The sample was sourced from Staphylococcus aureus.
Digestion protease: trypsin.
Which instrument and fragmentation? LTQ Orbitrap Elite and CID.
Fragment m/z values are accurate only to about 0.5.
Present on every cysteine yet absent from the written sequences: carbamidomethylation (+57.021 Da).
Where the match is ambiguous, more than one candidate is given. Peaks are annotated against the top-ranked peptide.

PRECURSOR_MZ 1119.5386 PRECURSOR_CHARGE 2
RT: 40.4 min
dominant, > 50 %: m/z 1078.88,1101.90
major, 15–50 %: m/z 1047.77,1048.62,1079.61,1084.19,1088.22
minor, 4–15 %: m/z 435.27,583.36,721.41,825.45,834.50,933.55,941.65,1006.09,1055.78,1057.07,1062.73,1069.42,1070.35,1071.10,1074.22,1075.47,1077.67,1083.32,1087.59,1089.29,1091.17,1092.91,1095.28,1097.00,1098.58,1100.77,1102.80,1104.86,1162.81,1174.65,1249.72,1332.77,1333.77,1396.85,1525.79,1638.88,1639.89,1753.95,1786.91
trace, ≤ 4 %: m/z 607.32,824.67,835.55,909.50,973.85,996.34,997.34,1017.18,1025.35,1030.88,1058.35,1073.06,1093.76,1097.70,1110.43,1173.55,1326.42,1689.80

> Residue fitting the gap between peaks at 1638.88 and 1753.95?
Delta = 115.07; match: aspartate (D) (residue mass 115.03).

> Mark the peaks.
1047.77: y9 | 1048.62: y9 isotope | 834.50: y7 | 721.41: y6 | 1396.85: y12 | 1174.65: b10-NH3 | 1786.91: b16-NH3 | 435.27: y3 | 1638.88: y14 | 1525.79: y13 | 941.65: y16++ | 1249.72: y11 | 1639.89: y14 isotope | 1006.09: y17++ | 1753.95: y15 | 825.45: b7-NH3 | 933.55: y8 | 583.36: b5-NH3 | 1055.78: y18++ | 1162.81: y10 | 835.55: y7 isotope | 1173.55: b10-H2O | 607.32: y5

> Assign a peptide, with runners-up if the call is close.
QVEKDLEM[+15.9949]SDNVLNGDLFR
Assignment confidence: near certain, 99%

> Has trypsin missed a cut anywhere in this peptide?
1 skipped, after K4.

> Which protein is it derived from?
Lipoteichoic acid synthase (ltaS, Q99VQ4), residues 601 to 619.